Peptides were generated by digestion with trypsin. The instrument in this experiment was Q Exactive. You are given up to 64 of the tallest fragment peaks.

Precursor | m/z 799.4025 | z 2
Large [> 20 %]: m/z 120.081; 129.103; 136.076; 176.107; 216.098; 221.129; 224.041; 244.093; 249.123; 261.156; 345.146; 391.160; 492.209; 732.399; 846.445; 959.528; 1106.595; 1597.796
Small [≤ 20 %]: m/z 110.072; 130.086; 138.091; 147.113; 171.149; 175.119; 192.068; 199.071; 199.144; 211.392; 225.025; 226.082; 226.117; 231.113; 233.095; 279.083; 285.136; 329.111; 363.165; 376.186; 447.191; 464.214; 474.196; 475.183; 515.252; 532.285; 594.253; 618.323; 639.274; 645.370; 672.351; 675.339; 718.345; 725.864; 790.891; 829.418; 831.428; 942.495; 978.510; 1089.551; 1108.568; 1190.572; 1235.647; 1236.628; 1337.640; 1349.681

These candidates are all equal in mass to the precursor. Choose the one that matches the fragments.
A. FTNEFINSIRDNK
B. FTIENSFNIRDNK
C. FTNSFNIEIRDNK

Answer A: FTNEFINSIRDNK.

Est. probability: 99%
Peak identities: 147.11 is y1, 261.16 is y2, 376.19 is y3, 532.29 is y4, 645.37 is y5, 732.40 is y6, 846.45 is y7, 959.53 is y8, 1106.60 is y9, 1235.65 is y10, 618.32 is y10^2+, 1349.68 is y11, 675.34 is y11^2+, 725.86 is y12^2+, 249.12 is b2, 363.17 is b3, 492.21 is b4, 639.27 is b5, 1337.64 is b11, 129.10 is y1-18, 130.09 is y1-17, 515.25 is y4-17, 829.42 is y7-17, 942.50 is y8-17, 231.11 is b2-18, 474.20 is b4-18, 475.18 is b4-17, 221.13 is a2, 464.21 is a4, 790.89 is precursor-17^2+, 1597.80 is precursor, 216.10 is internal TN, 226.08 is internal NE-18, 244.09 is internal NE, 391.16 is internal NEF, 120.08 is immonium F